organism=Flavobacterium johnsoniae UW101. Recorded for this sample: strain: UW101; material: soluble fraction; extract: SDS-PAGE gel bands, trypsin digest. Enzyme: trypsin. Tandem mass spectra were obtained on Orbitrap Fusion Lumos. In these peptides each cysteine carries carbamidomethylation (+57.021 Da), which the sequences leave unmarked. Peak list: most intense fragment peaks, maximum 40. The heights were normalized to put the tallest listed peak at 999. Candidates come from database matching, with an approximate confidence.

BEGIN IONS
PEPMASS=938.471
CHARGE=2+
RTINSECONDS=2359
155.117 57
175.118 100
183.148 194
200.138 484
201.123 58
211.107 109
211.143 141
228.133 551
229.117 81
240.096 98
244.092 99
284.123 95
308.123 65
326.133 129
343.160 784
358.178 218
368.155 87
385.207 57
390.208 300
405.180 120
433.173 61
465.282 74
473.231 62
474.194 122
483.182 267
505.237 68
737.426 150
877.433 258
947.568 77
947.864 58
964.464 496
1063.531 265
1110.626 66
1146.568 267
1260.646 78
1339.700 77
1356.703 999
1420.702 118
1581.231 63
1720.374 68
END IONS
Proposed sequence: NIDIPIM(ox)VSGTITDASGR (0.99)
Molecular formula: C78H134N22O29S
Calculated monoisotopic mass: 1874.9408 Da
Protein match: Methionine synthase (Fjoh_1508, A5FJS2)
Protein positions: 201-218
Peak assignments:
* 175.118 = y1
* 390.208 = y4
* 505.237 = y5
* 877.433 = y9
* 964.464 = y10
* 1063.531 = y11
* 1420.702 = y14
* 228.133 = b2
* 343.160 = b3
* 1146.568 = y12-CH4SO
* 1356.703 = y14-CH4SO
* 211.107 = b2-NH3
* 326.133 = b3-NH3
* 200.138 = a2
* 183.148 = int IP-CO
* 201.123 = int ID-CO
* 211.143 = int IP
* 229.117 = int ID
* 358.178 = int PIM(ox)